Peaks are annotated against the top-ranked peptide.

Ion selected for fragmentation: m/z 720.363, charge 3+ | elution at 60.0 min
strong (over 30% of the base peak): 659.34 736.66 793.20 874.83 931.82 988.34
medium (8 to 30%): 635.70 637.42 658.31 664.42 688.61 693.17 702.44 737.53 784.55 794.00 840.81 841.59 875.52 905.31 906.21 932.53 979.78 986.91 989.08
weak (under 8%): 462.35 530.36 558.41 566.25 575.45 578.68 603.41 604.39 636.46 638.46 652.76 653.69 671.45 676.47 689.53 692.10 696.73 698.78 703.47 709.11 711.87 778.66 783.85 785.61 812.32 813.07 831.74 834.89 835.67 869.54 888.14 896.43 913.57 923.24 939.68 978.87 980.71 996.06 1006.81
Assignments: y6 (637.42), y7 +F (784.55), y8 +E (913.57), y11++ +NNK (635.70), y12++ +D (693.17), y13++ +S (736.66), y14++ +I (793.20), y15++ +Y (874.83), y16++ +N (931.82), y17++ +L (988.34), y17+++ (659.34), b5 (575.45), b6 or b12++ (688.61), y6 iso1 (638.46), y7 iso1 (785.61)
Candidates, best first:
- ALLNYISDNNKEFAAQYGK: 99%
Mods: none
Matched intensity: 52%
Cleavages seen: 10 of 18
Source protein: Helicase HerA-like C-terminal domain-containing protein (SAMN02745229_01983, A0A1M5Z3N8)
Location: 158-176
Stretches of unproven order: A1-L2, N9-K11, A14-K19

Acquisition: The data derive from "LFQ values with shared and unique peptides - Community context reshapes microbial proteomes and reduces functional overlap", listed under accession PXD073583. Conditions of this sample: medium: YCFA medium. The sample was digested using trypsin. Fragmentation used: CID. Fragment m/z values are accurate only to about 0.5.